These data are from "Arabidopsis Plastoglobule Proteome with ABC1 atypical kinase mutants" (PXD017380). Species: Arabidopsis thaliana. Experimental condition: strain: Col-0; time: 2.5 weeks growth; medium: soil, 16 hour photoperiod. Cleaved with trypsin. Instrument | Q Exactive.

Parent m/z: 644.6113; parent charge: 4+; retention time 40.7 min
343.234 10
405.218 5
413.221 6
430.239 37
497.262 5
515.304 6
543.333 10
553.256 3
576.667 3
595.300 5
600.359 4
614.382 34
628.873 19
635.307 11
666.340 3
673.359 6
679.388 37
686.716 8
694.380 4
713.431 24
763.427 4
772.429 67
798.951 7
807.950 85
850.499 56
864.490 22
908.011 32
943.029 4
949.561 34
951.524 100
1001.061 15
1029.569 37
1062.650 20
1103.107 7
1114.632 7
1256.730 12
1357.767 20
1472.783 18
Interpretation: LSGLFGVSSLAWTGHLVHVAIPASR
P(correct): 99%
Calculated monoisotopic mass: 2574.4071 Da
Backbone bonds with an ion: 17 of 24
Termini: one end was not made by the enzyme
Order not shown by the fragments: L1-L4, V19-A20, P22-R25
Labelled peaks: 430.239 (y4) | 543.333 (y5) | 713.431 (y7) | 850.499 (y8) | 949.561 (y9) | 1062.650 (y10) | 600.359 (y11 2+) | 1256.730 (y12) | 628.873 (y12 2+) | 1357.767 (y13) | 679.388 (y13 2+) | 772.429 (y14 2+) | 807.950 (y15 2+) | 864.490 (y16 2+) | 576.667 (y16 3+) | 908.011 (y17 2+) | 951.524 (y18 2+) | 1001.061 (y19 2+) | 1029.569 (y20 2+) | 686.716 (y20 3+) | 1103.107 (y21 2+) | 413.221 (y4-NH3) | 763.427 (y14-H2O 2+) | 798.951 (y15-H2O 2+) | 943.029 (y18-NH3 2+) | 405.218 (int. SGLF)